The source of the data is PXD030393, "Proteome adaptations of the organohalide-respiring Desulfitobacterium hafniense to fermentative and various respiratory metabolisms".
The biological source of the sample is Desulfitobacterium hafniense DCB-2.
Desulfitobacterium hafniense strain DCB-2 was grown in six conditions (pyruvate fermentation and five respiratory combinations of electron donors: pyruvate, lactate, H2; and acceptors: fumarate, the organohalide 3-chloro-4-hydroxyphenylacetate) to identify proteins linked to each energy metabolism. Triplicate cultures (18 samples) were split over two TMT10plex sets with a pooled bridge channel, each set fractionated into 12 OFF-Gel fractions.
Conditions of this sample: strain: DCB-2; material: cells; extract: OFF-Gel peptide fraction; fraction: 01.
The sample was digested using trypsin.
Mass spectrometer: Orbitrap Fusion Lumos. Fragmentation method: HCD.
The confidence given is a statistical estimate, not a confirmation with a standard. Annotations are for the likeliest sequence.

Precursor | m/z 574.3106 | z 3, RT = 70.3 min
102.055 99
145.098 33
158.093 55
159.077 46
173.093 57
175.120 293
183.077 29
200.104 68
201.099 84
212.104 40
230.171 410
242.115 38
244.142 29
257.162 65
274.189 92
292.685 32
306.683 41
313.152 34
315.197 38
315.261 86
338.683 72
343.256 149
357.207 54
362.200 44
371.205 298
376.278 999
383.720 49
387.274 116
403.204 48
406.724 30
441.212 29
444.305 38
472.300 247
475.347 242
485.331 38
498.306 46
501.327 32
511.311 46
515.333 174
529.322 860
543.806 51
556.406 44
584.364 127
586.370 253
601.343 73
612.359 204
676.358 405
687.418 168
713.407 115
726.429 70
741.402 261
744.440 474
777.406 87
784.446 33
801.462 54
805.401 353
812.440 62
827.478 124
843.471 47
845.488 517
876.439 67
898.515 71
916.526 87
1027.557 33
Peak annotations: 175.120 = y1 | 274.189 = y2 | 387.274 = y3 | 515.333 = y4 | 586.370 = y5 | 687.418 = y6 | 744.440 = y7 | 845.488 = y8 | 916.526 = y9 | 343.256 = b1 | 472.300 = b2 | 529.322 = b3 | 676.358 = b4 | 805.401 = b5 | 876.439 = b6 | 158.093 = y1-NH3 | 257.162 = y2-NH3 | 498.306 = y4-NH3 | 726.429 = y7-H2O | 827.478 = y8-H2O | 898.515 = y9-H2O | 1027.557 = y10-H2O | 511.311 = b3-H2O | 612.359 = b4-CH4SO | 741.402 = b5-CH4SO | 812.440 = b6-CH4SO | 315.261 = a1 | 444.305 = a2 | 501.327 = a3 | 777.406 = a5 | 145.098 = int AT-CO | 159.077 = int TG | 173.093 = int AT | 200.104 = int AQ | 102.055 = Imm-E | 230.171 = tag ion
Top hit: [+229.1629]-IEGM[+15.9949]EATGTAQIVR (prob. 99%)
Mods: a TMT 6/10/11-plex tag on the N-terminus and oxidation on M4
Bond coverage: 13 of 13
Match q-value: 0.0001